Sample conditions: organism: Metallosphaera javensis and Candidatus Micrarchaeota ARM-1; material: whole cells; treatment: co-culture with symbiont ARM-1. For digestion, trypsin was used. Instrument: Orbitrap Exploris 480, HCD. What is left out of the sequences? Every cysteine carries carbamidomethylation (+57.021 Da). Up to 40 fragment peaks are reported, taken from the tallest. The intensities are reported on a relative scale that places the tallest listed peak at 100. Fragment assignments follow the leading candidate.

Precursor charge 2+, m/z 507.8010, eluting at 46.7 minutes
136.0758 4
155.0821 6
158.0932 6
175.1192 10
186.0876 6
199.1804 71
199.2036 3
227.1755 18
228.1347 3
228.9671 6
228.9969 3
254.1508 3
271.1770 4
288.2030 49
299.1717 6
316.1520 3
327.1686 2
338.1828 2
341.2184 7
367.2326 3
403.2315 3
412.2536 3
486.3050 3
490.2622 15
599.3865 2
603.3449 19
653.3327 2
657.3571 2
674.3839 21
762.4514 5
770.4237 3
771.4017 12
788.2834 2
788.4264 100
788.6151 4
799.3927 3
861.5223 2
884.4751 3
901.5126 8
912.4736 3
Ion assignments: 175.1192: y1 +R, 288.2030: y2 +L, 403.2315: y3 +D, 490.2622: y4 +S, 603.3449: y5 +L, 674.3839: y6 +A, 788.4264: y7 +N, 901.5126: y8 +I, 227.1755: b2 +LI, 341.2184: b3 +N, 412.2536: b4 +A, 158.0932: y1-NH3, 271.1770: y2-NH3, 657.3571: y6-NH3, 771.4017: y7-NH3, 199.1804: a2, 186.0876: int NA, 228.1347: int IN, 299.1717: int INA, 316.1520: int LSD
Likeliest peptide: LINALSDLR - very high
Mods: none
Formula: C44H79N13O14
Theoretical neutral mass: 1013.5869 Da
Intensity explained: 85%
Bonds covered: 8 of 8
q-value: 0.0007
Residues the ladder does not order: none
Likely also present: GPVYLTLPR (2+, m/z 508.30): 155.0821: b2, 254.1508: b3, 486.3050: y4, 599.3865: y5, 762.4514: y6, 861.5223: y7